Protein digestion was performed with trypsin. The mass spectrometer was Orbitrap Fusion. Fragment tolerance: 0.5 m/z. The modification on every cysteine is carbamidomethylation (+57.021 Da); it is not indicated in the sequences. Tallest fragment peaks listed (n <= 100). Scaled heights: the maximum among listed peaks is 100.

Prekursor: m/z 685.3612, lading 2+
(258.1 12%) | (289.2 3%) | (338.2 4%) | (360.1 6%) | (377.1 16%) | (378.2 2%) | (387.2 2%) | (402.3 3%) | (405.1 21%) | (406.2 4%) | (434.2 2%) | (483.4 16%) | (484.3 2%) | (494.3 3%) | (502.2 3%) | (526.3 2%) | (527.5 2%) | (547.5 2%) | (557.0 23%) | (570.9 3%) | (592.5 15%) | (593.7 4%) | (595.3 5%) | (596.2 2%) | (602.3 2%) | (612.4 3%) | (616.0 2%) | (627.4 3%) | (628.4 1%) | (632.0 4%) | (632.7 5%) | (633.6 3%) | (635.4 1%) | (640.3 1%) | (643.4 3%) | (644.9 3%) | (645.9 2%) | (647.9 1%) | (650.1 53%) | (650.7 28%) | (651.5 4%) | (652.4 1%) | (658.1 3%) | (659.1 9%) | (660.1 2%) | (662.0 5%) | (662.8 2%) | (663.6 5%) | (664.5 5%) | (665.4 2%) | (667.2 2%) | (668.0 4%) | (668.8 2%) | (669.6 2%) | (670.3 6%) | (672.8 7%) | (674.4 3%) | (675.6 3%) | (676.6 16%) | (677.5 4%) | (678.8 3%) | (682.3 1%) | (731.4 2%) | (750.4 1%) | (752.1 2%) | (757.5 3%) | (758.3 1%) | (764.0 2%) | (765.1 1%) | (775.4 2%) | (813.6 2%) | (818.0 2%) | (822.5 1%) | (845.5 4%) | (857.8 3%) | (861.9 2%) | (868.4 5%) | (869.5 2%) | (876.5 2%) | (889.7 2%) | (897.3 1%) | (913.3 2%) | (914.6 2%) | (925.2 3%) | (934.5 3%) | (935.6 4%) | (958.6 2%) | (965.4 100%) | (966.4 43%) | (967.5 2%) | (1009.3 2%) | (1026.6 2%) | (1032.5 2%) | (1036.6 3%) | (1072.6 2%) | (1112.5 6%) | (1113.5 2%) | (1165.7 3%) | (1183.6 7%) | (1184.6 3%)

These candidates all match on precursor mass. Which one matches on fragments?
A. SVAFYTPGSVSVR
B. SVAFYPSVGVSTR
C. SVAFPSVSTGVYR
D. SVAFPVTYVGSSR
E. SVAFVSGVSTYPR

C. Matched b and y ions: 11 for A, 10 for B, 17 for C, 12 for D and 10 for E.

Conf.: 99%
Matched peaks: 258.1 (b3), 338.2 (y2), 377.1 (a4), 387.2 (b4-H2O), 405.1 (b4), 406.2 (b4 isotope), 483.4 (y9(2+)), 494.3 (y4), 502.2 (b5), 557.0 (y10(2+)), 592.5 (y11(2+)), 595.3 (y5), 596.2 (y5 isotope), 670.3 (b7-H2O), 676.6 (prec-H2O(2+)), 868.4 (y8), 869.5 (y8 isotope), 965.4 (y9), 966.4 (y9 isotope), 1112.5 (y10), 1113.5 (y10 isotope), 1183.6 (y11), 1184.6 (y11 isotope)